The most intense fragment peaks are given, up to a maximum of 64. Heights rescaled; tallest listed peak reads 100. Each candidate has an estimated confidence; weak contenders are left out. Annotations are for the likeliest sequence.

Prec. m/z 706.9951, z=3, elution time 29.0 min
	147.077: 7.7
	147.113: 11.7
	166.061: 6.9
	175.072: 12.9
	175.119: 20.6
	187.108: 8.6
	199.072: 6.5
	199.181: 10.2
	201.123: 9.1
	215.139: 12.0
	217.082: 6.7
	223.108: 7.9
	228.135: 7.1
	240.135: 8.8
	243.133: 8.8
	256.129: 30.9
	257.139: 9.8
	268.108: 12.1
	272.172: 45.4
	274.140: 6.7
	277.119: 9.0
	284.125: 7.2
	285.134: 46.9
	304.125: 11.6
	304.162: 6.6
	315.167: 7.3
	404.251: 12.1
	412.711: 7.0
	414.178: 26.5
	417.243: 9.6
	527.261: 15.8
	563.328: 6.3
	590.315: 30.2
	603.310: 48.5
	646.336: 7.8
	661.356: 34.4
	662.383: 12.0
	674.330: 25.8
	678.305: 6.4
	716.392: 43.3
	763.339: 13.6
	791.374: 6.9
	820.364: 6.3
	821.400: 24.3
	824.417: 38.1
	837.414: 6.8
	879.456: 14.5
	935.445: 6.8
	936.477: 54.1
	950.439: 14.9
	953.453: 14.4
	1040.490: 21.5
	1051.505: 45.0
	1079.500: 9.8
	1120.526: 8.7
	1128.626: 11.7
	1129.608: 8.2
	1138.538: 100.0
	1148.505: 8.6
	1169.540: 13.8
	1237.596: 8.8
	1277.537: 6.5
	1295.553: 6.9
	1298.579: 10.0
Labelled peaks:
y1+ +K	147.113
y3+ +KE	404.251
y5+ +GE	590.315
y6+ +A	661.356
y7+ +Y	824.417
y7++	412.711
y8+ +E	953.453
y9+ +S	1040.490
y10+ +E	1169.540
y11+ +E	1298.579
b2+ +FH	285.134
b3+ +E	414.178
b4+ +I	527.261
b5+ +F	674.330
b6+ +F	821.400
b7+ +E	950.439
b8+ +E	1079.500
b10+ +SE	1295.553
y8-H2O+	935.445
b9-H2O+	1148.505
b10-H2O+	1277.537
a2+	257.139
a5+	646.336
internal GEK	315.167
Likeliest peptide: FHEIFFEESEYAGEKEK (0.99)
Molecular formula: C98H135N21O32
Monoisotopic mass: 2117.9582 Da
Precursor mass error: +2.5 ppm
Cleavages seen: 13 of 16
Precursor neutral mass: 2117.963 Da
Likely also present: SSVSDGYLGEIER (2+), giving b2+ 175.072, y1+ 175.119, b3+ 274.140, y2+ 304.162, y3+ 417.243, y5+ 603.310, y6+ 716.392, y7+ 879.456, y8+ 936.477, y9+ 1051.505, y10+ 1138.538

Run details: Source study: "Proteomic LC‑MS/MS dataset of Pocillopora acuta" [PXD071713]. Species of origin: Pocillopora acuta. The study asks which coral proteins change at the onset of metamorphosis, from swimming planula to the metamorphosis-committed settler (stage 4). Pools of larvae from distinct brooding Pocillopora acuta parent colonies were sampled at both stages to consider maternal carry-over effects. Sample conditions: material: whole larvae (pool of 10); time: planula larva. Digestion enzyme: trypsin. The spectra come from Q Exactive HF, and fragmentation was by HCD.